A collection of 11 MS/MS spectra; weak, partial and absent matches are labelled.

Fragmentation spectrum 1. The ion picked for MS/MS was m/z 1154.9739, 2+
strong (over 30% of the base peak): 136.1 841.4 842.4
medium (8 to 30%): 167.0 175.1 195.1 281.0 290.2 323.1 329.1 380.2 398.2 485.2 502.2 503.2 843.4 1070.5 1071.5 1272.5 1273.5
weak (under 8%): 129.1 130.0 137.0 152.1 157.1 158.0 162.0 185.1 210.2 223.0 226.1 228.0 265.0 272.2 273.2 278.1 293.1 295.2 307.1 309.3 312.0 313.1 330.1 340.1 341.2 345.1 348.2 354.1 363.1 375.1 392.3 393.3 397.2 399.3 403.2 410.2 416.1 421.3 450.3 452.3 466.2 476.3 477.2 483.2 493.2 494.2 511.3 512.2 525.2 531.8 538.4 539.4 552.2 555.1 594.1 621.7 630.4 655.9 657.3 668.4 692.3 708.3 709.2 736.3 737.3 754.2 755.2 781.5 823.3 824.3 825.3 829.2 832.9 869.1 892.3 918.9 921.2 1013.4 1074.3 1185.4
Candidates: none found
Precursor neutral mass: 2307.933 Da

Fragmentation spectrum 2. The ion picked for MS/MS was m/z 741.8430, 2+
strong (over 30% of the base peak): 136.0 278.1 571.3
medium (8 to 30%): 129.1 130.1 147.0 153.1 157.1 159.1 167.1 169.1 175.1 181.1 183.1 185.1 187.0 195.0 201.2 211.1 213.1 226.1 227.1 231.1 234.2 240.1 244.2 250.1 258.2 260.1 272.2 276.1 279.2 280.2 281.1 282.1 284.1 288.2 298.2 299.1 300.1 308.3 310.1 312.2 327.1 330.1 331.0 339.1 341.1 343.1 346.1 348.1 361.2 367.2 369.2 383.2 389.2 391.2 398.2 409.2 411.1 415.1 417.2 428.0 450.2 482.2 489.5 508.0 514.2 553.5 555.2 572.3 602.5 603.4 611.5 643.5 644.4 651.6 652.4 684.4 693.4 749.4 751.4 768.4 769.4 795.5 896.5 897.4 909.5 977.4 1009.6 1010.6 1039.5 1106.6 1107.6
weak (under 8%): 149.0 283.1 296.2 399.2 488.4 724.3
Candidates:
1. T(+79.97)PPLQQS(+79.97)PSVIR (confidence 90%)
2. T(+79.97)PPLQQSPS(+79.97)VIR (confidence 5%)
These differ only in where the modification sits.
Mods: phosphorylation on T1 and phosphorylation on S7
Error: +2.3 ppm
From protein: DENN domain-containing protein 5A (Dennd5a, Q6PAL8)
Precursor neutral mass: 1481.671 Da
Residues whose order the peaks leave open: P2-S7, P8-V10
Annotated peaks (first sequence): 157.1 [y1-H2O] | 175.1 [y1] | 181.1 [b2-H3PO4] | 278.1 [b3-H3PO4] | 288.2 [y2] | 348.1 [a3] | 391.2 [b4-H3PO4] | 571.3 [y5] | 572.3 [y5 isotope] | 651.6 [y11 2+] | 768.4 [y7-H3PO4] | 896.5 [y8-H3PO4] | 1009.6 [y9-H3PO4 or b8] | 1106.6 [y10-H3PO4]

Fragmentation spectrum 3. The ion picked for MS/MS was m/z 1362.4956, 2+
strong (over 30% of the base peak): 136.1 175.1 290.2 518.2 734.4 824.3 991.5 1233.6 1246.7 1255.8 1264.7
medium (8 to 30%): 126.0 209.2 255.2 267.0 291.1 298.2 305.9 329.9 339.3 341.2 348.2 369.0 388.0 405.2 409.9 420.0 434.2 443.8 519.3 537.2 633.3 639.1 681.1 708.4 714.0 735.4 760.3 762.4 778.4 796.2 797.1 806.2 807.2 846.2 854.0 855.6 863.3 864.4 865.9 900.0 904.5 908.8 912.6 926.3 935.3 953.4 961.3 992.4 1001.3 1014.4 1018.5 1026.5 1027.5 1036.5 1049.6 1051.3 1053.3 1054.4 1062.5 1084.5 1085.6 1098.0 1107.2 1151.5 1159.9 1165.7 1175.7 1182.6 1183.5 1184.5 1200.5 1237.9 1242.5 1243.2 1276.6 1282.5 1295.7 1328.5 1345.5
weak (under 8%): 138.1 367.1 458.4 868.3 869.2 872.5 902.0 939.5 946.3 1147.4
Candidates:
1. EGEAAGGDHETES(+79.97)TS(+79.97)DKETDIDDR (confidence 45%)
2. EGEAAGGDHETES(+79.97)T(+79.97)SDKETDIDDR (confidence 40%)
3. EGEAAGGDHETEST(+79.97)S(+79.97)DKETDIDDR (confidence 10%)
These differ only in where the modification sits.
From protein: Phosphatidate cytidylyltransferase 1 (Cds1, P98191)
Precursor neutral mass: 2722.977 Da
Annotated peaks (first sequence): 175.1 [y1] | 290.2 [y2] | 298.2 [b3-H2O] | 405.2 [y3] | 458.4 [b5] | 518.2 [y4] | 519.3 [y4 isotope] | 633.3 [y5] | 734.4 [y6] | 735.4 [y6 isotope] | 824.3 [b9] | 863.3 [y7] | 864.4 [y7 isotope] | 902.0 [y15-H3PO4 2+] | 935.3 [b10-H2O] | 953.4 [b10] | 991.5 [y8] | 992.4 [y8 isotope] | 1026.5 [a11] | 1036.5 [b11-H2O] | 1054.4 [b11] | 1183.5 [b12] | 1184.5 [b12 isotope] | 1276.6 [y11-H3PO4]

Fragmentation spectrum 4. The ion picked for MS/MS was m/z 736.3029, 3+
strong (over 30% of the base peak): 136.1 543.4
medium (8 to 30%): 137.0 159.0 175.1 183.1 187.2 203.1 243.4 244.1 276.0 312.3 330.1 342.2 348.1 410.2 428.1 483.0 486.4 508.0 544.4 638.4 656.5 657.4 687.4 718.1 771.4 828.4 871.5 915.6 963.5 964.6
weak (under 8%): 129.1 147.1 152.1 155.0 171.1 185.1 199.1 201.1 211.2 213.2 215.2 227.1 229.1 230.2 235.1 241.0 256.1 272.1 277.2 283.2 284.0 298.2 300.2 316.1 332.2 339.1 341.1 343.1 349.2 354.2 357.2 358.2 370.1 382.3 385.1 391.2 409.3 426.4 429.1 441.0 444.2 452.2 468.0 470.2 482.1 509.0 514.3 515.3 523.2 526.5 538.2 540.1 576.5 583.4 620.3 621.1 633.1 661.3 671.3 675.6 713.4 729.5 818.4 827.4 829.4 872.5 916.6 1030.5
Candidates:
1. SVS(+79.97)TPS(+79.97)DAGSQDSGDLGPLTR (confidence 30%)
2. SVST(+79.97)PS(+79.97)DAGSQDSGDLGPLTR (confidence 20%)
3. SVS(+79.97)T(+79.97)PSDAGSQDSGDLGPLTR (confidence 15%)
4. SVS(+79.97)TPSDAGS(+79.97)QDSGDLGPLTR (confidence 10%)
5. something unlisted (confidence 25%)
These differ only in where the modification sits.
Precursor neutral mass: 2205.887 Da
Annotated peaks (first sequence): 175.1 [y1] | 187.2 [b2] | 354.2 [b3] | 357.2 [b4-H3PO4] | 486.4 [y4] | 543.4 [y5] | 544.4 [y5 isotope] | 656.5 [y6] | 657.4 [y6 isotope] | 687.4 [y14 2+] | 771.4 [y7] | 828.4 [y16 2+ or y8] | 915.6 [y9] | 1030.5 [y10]

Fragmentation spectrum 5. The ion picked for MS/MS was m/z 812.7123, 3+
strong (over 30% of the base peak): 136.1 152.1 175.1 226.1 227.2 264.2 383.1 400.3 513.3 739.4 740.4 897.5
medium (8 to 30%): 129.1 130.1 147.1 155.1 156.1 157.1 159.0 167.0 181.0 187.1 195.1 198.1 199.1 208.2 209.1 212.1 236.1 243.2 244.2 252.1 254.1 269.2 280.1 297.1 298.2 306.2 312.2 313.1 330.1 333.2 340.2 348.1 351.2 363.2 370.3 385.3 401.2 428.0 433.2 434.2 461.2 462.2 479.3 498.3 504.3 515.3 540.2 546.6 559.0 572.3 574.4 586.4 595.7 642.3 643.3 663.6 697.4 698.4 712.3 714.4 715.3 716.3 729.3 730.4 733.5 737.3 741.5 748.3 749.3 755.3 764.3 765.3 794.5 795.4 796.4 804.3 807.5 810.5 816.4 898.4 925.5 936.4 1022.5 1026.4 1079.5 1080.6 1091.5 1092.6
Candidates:
1. QPPGVPNGPSS(+79.97)PTNESAPELPQR (confidence 70%)
2. QPPGVPNGPS(+79.97)SPTNESAPELPQR (confidence 20%)
3. QPPGVPNGPSSPT(+79.97)NESAPELPQR (confidence 10%)
These differ only in where the modification sits.
From protein: WAS/WASL-interacting protein family member 2 (Wipf2, Q6PEV3)
Precursor neutral mass: 2435.115 Da
Annotated peaks (first sequence): 152.1 [y2 2+] | 175.1 [y1] | 198.1 [a2] | 208.2 [b2-H2O] | 226.1 [b2] | 306.2 [b3-NH3] | 363.2 [b4-NH3] | 400.3 [y3] | 401.2 [y3 isotope] | 461.2 [b5-H2O] | 479.3 [b5] | 513.3 [y4] | 642.3 [y5] | 729.3 [b8-H2O] | 739.4 [y6] | 740.4 [y6 isotope] | 810.5 [y7] | 897.5 [y8] | 898.4 [y8 isotope] | 1026.4 [y9]

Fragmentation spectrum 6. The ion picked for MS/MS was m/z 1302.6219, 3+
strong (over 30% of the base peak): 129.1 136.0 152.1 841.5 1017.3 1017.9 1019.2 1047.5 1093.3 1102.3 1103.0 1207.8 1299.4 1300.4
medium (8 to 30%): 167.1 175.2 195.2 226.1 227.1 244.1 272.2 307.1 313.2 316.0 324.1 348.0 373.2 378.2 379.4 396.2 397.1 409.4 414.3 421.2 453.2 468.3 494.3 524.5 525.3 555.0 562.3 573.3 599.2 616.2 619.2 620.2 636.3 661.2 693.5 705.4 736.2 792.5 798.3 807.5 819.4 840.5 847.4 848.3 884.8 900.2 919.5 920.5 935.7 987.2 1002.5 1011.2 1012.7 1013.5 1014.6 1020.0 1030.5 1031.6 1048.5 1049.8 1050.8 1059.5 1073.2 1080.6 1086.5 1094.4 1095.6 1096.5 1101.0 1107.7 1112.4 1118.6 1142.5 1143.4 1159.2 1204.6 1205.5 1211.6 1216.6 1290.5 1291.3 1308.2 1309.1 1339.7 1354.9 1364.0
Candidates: no reliable match
Precursor neutral mass: 3904.844 Da

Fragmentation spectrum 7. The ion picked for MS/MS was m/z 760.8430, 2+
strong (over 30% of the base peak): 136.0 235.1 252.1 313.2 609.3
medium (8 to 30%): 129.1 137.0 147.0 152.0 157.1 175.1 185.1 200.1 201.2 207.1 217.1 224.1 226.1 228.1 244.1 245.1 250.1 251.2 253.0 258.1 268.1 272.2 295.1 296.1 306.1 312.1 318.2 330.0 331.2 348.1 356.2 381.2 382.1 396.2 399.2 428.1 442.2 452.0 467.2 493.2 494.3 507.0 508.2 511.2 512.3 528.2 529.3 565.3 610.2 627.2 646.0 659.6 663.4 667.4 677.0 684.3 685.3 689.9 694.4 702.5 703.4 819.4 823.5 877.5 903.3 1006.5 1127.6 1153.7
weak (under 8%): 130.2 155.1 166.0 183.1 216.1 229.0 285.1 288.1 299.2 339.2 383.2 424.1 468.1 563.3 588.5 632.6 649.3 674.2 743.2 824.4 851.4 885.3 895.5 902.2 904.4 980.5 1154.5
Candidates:
1. NHFESSPLPTS(+79.97)PK (confidence 90%)
2. NHFESSPLPT(+79.97)SPK (confidence 5%)
These differ only in where the modification sits.
Mods: phosphorylation on S11
Error: +0.4 ppm
From protein: Potassium voltage-gated channel subfamily B member 1 (Kcnb1, Q03717)
Precursor neutral mass: 1519.671 Da
Residues whose order the peaks leave open: N1-H2, P7-L8, P9-S11
Annotated peaks (first sequence): 129.1 [y1-H2O] | 147.0 [y1] | 224.1 [a2] | 226.1 [y2-H2O] | 235.1 [b2-NH3] | 244.1 [y2] | 252.1 [b2] | 313.2 [y3-H3PO4] | 381.2 [b3-H2O] | 382.1 [b3-NH3] | 399.2 [b3] | 511.2 [y5-H3PO4 or b4-NH3] | 528.2 [b4] | 609.3 [y5] | 610.2 [y5 isotope] | 674.2 [a6] | 684.3 [b6-H2O] | 819.4 [y7] | 895.5 [y9-H3PO4]

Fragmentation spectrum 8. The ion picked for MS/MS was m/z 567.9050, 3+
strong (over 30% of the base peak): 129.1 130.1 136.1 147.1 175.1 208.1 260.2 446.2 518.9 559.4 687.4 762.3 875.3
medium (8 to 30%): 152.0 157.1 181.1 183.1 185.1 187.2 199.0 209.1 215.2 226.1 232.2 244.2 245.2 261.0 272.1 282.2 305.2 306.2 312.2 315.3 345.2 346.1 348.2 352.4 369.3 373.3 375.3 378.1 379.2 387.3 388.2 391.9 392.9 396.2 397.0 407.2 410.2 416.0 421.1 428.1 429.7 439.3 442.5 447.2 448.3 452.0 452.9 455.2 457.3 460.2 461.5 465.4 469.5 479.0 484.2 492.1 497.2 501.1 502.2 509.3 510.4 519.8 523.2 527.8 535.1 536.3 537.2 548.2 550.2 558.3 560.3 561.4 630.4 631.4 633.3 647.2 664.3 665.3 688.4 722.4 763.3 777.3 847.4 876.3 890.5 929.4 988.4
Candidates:
1. GSHSQS(+79.97)SS(+79.97)PGALTLGR (confidence 50%)
2. GSHSQSS(+79.97)S(+79.97)PGALTLGR (confidence 30%)
3. GSHSQS(+79.97)S(+79.97)SPGALTLGR (confidence 15%)
These differ only in where the modification sits.
From protein: Synapsin-1 (Syn1, O88935)
Precursor neutral mass: 1700.693 Da
Annotated peaks (first sequence): 157.1 [y1-H2O] | 175.1 [y1] | 232.2 [y2] | 345.2 [y3] | 392.9 [y8 2+] | 446.2 [y4] | 447.2 [y4 isotope] | 497.2 [b5] | 523.2 [b11-H3PO4 2+] | 559.4 [y5] | 560.3 [y5 isotope] | 630.4 [y6] | 687.4 [y7] | 688.4 [y7 isotope]

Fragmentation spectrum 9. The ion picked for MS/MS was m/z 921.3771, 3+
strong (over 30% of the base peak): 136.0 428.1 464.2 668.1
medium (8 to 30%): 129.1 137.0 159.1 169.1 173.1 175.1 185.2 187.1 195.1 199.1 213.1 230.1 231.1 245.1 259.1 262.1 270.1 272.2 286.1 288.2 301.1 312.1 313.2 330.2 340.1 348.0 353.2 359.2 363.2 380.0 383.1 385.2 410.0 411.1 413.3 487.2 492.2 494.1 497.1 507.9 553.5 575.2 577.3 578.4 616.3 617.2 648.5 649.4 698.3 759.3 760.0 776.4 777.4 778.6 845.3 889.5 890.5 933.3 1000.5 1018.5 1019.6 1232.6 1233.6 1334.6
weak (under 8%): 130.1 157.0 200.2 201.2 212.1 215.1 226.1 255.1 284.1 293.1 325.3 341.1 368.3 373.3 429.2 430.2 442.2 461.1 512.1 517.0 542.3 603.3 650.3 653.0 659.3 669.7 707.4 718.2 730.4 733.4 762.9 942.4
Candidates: none found
Precursor neutral mass: 2761.109 Da

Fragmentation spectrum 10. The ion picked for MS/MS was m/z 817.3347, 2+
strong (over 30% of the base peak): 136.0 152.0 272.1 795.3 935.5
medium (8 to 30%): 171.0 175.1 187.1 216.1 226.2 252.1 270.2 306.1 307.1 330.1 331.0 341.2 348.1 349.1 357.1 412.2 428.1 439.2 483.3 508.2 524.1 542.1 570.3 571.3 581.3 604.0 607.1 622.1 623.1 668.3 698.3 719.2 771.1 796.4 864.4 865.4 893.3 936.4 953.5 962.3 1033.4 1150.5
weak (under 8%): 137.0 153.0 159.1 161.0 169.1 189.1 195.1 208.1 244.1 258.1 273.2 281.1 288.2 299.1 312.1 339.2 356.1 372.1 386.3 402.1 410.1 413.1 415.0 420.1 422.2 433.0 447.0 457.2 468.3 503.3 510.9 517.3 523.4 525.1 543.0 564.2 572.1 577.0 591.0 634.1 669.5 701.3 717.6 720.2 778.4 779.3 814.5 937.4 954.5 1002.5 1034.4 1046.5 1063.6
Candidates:
1. VSTSQAS(+79.97)PQSAAS(+79.97)PR (confidence 98%)
Mods: phosphorylation on S7 and phosphorylation on S13
Error: +0.2 ppm
From protein: RB1-inducible coiled-coil protein 1 (Rb1cc1, Q9ESK9)
Precursor neutral mass: 1632.655 Da
Residues whose order the peaks leave open: V1-S2, S4-Q5, A6-S7, P8-Q9
Annotated peaks: 159.1 [a2] | 169.1 [b2-H2O] | 175.1 [y1] | 187.1 [b2] | 270.2 [b3-H2O] | 272.1 [y2] | 288.2 [b3] | 341.2 [y3-H3PO4] | 357.1 [b4-H2O] | 412.2 [y4-H3PO4] | 413.1 [y4-H3PO4 isotope] | 422.2 [y3-NH3] | 439.2 [y3] | 483.3 [y5-H3PO4] | 503.3 [b5] | 564.2 [y5-NH3] | 570.3 [y6-H3PO4] | 571.3 [y6-H3PO4 isotope] | 581.3 [y5] | 668.3 [y6] | 698.3 [y7-H3PO4] | 778.4 [y7-H2O] | 795.3 [y8-H3PO4] | 893.3 [y8] | 962.3 [y9-H3PO4] | 1033.4 [y10-H3PO4] | 1034.4 [y10-H3PO4 isotope]

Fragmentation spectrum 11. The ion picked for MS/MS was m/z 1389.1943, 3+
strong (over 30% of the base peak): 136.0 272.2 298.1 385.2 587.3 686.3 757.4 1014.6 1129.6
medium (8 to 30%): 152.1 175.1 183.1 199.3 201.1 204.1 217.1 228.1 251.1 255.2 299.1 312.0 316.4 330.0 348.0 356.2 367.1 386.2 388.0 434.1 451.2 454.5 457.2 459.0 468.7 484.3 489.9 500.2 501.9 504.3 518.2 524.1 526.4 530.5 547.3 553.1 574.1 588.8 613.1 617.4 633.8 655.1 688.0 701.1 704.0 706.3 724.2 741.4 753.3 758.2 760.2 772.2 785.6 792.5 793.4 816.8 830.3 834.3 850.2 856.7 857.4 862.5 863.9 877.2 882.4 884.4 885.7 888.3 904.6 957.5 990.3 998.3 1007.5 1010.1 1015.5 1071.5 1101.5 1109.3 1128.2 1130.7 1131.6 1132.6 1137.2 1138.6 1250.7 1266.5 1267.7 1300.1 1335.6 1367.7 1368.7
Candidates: none found
Precursor neutral mass: 4164.561 Da

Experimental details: Sample origin: Mus musculus. Instrument of acquisition: Orbitrap Fusion Lumos. Low-resolution MS/MS; allow 0.5 m/z on fragment masses.